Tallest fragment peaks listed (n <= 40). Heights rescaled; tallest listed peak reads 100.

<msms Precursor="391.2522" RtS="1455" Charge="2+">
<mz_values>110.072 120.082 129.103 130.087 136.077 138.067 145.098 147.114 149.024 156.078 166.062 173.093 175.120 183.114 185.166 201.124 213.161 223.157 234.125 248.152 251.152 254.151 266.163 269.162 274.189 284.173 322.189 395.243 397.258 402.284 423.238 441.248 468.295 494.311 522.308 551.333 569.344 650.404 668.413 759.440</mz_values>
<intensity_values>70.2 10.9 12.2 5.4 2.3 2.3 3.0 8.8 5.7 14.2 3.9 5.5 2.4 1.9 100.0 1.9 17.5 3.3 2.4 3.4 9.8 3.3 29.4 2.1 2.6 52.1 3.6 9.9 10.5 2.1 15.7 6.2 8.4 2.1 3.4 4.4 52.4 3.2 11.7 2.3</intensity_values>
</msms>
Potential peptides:
- LVTAIHK | 99%
PTMs: none
Bond coverage: 6 of 6
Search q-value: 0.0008
Species: Candida albicans
Residues whose order the peaks leave open: none
Peaks accounted for: 147.114 is y1; 284.173 is y2; 397.258 is y3; 468.295 is y4; 569.344 is y5; 668.413 is y6; 213.161 is b2; 129.103 is y1-18; 130.087 is y1-17; 266.163 is y2-18; 551.333 is y5-18; 650.404 is y6-18; 185.166 is a2; 145.098 is internal TA-28; 173.093 is internal TA; 183.114 is internal VT-18; 201.124 is internal VT; 223.157 is internal IH-28; 251.152 is internal IH; 322.189 is internal AIH; 423.238 is internal TAIH; 110.072 is imm(H)

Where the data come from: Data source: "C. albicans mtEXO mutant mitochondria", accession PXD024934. This one is from Candida albicans. Conditions of this sample: material: isolated mitochondria; extract: FASP trypsin digest. Proteins were cut into peptides with trypsin. The instrument was LTQ Orbitrap Elite, and the fragmentation method was HCD.